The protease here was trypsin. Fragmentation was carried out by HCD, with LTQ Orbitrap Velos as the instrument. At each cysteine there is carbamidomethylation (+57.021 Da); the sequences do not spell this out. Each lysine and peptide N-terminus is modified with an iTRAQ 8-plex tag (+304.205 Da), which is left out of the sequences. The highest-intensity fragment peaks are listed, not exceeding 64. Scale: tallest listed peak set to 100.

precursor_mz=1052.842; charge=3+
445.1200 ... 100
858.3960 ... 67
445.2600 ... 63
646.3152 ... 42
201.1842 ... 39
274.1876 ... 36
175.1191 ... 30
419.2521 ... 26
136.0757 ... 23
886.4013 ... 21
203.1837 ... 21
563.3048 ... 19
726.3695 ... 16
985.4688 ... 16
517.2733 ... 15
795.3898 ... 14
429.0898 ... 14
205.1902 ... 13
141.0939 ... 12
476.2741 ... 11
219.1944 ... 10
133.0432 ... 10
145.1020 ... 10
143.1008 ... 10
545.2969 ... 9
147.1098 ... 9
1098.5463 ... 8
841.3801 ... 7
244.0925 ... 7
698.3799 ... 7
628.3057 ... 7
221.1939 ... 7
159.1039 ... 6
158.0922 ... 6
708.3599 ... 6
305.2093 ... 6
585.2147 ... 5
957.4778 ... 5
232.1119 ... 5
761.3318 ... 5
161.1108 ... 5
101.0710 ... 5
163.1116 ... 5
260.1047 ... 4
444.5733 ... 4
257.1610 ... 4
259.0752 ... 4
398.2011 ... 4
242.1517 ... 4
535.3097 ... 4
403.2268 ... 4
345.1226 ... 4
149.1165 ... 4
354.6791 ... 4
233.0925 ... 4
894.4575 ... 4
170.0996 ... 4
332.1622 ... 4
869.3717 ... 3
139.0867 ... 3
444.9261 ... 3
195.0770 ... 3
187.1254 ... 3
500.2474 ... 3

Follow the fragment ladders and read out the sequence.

The precursor appears at m/z 1052.842 with charge 3+; its neutral mass is 3155.504 Da.

y ions read from the C-terminal end; the starting point is water plus a proton (19.018):
y1 175.1191: +156.1013 = R
y2 274.1876: +99.0685 = V
y3 403.2268: +129.0392 = E
y4 517.2733: +114.0465 = N
y5 646.3152: +129.0419 = E
y6 761.3318: +115.0166 = D
y7 858.3960: +97.0642 = P
Beyond the last y ion, up to the whole peptide (MH+): 2298.12 = an unresolved gap

b ions, from the N-terminus, starting at a proton (1.007):
b1 419.2521: +418.2448 = N with the terminal +304.21
b2 476.2741: +57.0220 = G
b3 563.3048: +87.0307 = S
b4 726.3695: +163.0647 = Y
b5 886.4013: +160.0318 = C(+57.02)
b6 985.4688: +99.0675 = V
b7 1098.5463: +113.0775 = L/I

b 1098.5463 plus y 858.3960 differs from the neutral mass plus two protons by 1200.58 = an unresolved gap

Combined: NGSYCVL<1200.58>PDENEVR. These steps give only the mass of each gap. L stands for leucine or isoleucine, which have the same mass.

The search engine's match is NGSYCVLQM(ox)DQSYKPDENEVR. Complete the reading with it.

QM(ox)DQSYK(itraq8) weighs 1200.575, for the gap of 1200.58.
Calculated mass 3155.511 Da; observed 3155.504 Da.

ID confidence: 0.99
Peaks accounted for: y1+ = 175.12 | y2+ = 274.19 | y3+ = 403.23 | y4+ = 517.27 | y5+ = 646.32 | y6+ = 761.33 | y7+ = 858.40 | b1+ = 419.25 | b2+ = 476.27 | b3+ = 563.30 | b4+ = 726.37 | b5+ = 886.40 | b6+ = 985.47 | b7+ = 1098.55 | y1-NH3+ = 158.09 | y2-NH3+ = 257.16 | y4-NH3+ = 500.25 | y5-H2O+ = 628.31 | y7-NH3+ = 841.38 | b3-H2O+ = 545.30 | b4-H2O+ = 708.36 | b5-NH3+ = 869.37 | a3+ = 535.31 | a4+ = 698.38 | a6+ = 957.48 | int. CV-CO = 232.11 | int. LQ = 242.15 | int. DQ = 244.09 | int. CV = 260.10 | int. PDENE = 585.21 | immonium Q = 101.07 | immonium C(cam) = 133.04 | immonium Y = 136.08 | cleaved tag = 305.21